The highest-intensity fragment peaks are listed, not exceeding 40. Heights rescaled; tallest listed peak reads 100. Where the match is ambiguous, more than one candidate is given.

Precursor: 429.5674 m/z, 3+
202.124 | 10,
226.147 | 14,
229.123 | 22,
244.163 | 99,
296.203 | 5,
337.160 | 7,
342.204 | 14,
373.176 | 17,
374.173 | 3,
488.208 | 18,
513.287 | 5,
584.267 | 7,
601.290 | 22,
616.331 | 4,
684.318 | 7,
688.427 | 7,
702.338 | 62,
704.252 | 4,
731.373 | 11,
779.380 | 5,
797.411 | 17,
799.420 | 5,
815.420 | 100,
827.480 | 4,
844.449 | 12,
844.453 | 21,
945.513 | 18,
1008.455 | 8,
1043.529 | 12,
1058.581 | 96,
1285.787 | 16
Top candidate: DLLTLDEKDPK
Match confidence: almost certain, 98%
Mods: none | Precursor error: +3.0 ppm | Matched intensity: 39% | Backbone bonds with an ion: 5 of 10 | Residues whose order the peaks leave open: D1-L2, L5-D6, E7-D9, P10-K11
Peak assignments:
202.124 | 10 = ?,
226.147 | 14 = ?,
229.123 | 22 = ?,
244.163 | 99 = y2+,
296.203 | 5 = ?,
337.160 | 7 = ?,
342.204 | 14 = b3+,
373.176 | 17 = int(DEK),
374.173 | 3 = ?,
488.208 | 18 = ?,
513.287 | 5 = ?,
584.267 | 7 = ?,
601.290 | 22 = ?,
616.331 | 4 = y5+,
684.318 | 7 = ?,
688.427 | 7 = ?,
702.338 | 62 = ?,
704.252 | 4 = ?,
731.373 | 11 = ?,
779.380 | 5 = ?,
797.411 | 17 = ?,
799.420 | 5 = ?,
815.420 | 100 = ?,
827.480 | 4 = ?,
844.449 | 12 = y7+,
844.453 | 21 = ?,
945.513 | 18 = ?,
1008.455 | 8 = ?,
1043.529 | 12 = b9+,
1058.581 | 96 = y9+,
1285.787 | 16 = ?

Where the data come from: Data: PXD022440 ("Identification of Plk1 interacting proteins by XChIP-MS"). The sample was sourced from Xenopus laevis. Sample details: material: chromatin immunoprecipitate from sperm nuclei replicated in egg extract; extract: formaldehyde cross-linked chromatin immunoprecipitation, in-gel tryptic digest. The enzyme used for digestion was trypsin. The spectra were recorded on TripleTOF 4600.